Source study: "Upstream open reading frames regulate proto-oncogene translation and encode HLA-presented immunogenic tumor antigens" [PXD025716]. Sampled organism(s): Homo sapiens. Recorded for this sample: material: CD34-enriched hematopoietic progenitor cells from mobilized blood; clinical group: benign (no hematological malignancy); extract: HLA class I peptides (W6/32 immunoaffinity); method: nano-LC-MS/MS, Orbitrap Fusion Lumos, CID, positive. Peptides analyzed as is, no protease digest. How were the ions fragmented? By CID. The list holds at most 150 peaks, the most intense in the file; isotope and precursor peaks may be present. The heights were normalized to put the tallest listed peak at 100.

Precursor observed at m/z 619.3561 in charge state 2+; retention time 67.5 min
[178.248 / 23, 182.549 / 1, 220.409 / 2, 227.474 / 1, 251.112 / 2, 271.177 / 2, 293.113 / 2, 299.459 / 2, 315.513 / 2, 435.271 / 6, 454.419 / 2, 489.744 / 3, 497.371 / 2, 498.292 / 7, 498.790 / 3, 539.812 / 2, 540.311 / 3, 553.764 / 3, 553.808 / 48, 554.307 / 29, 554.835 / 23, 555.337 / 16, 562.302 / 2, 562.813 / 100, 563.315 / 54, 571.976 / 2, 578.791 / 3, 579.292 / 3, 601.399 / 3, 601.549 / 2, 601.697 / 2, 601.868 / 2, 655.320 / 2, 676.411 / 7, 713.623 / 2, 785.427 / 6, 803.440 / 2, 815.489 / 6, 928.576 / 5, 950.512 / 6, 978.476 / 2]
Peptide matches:
#1 EYLRQIFRL, high
Share of listed intensity explained: 41%
Backbone bonds with an ion: 6 of 8
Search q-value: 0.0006
Order taken from the database: L3-R4, Q5-I6
Peak annotations: {"271.177": "y(2)-NH3", "293.113": "b(2)", "435.271": "y(3)", "553.808": "b(8)++", "554.307": "b(8)++ M+1", "554.835": "y(8)++", "555.337": "y(8)++ M+1", "562.302": "b(4)", "676.411": "y(5)", "785.427": "b(6)-H2O", "803.440": "b(6)", "815.489": "y(6)-NH3", "928.576": "y(7)-NH3", "950.512": "b(7)"}